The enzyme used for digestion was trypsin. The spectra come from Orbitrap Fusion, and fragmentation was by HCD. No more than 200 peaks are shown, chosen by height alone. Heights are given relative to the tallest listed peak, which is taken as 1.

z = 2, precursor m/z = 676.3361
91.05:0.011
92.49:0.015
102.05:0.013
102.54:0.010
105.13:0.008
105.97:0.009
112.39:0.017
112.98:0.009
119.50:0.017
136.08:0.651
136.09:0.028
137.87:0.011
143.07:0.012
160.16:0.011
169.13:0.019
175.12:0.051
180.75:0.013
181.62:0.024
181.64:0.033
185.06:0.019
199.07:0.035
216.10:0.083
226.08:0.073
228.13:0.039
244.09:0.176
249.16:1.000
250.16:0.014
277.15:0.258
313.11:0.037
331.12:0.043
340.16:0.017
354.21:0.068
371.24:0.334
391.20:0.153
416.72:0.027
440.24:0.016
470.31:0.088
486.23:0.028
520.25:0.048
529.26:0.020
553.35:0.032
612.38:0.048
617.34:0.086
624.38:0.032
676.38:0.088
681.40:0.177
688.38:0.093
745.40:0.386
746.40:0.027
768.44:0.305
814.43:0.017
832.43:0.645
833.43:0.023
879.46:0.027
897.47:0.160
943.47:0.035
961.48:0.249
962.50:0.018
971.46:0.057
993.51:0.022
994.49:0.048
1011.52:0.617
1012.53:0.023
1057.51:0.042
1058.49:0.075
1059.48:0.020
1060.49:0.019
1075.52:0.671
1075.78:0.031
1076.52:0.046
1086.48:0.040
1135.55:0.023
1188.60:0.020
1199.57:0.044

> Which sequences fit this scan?
1) YINESGAM[Oxidation]VPVR (99%)

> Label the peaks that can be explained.
102.05 (immonium E) | 136.08 (immonium Y) | 175.12 (y1+) | 216.10 (SGA internal) | 226.08 (NE-H2O internal) | 228.13 (IN internal) | 244.09 (NE internal) | 249.16 (a2+) | 250.16 (a2+ isotope) | 277.15 (b2+) | 313.11 (NES-H2O internal) | 331.12 (NES internal) | 354.21 (y3-NH3+) | 371.24 (y3+) | 391.20 (b3+) | 416.72 (y8++) | 470.31 (y4+) | 529.26 (y10-H2O++) | 553.35 (y5-CH4SO+) | 617.34 (y5+) | 624.38 (y6-CH4SO+) | 681.40 (y7-CH4SO+) | 688.38 (y6+) | 745.40 (y7+) | 746.40 (y7+ isotope) | 768.44 (y8-CH4SO+) | 814.43 (y8-H2O+) | 832.43 (y8+) | 833.43 (y8+ isotope) | 897.47 (y9-CH4SO+) | 943.47 (y9-H2O+) | 961.48 (y9+) | 1011.52 (y10-CH4SO+) | 1012.53 (y10-CH4SO+ isotope) | 1057.51 (y10-H2O+) | 1058.49 (y10-NH3+) | 1075.52 (y10+) | 1076.52 (y10+ isotope) | 1188.60 (y11+)

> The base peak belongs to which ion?
m/z 249.16: a2+, the first 2 residues (YI), charge 1+, minus CO.

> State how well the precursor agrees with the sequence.
Error -1.9 ppm vs. calculated m/z 676.3374.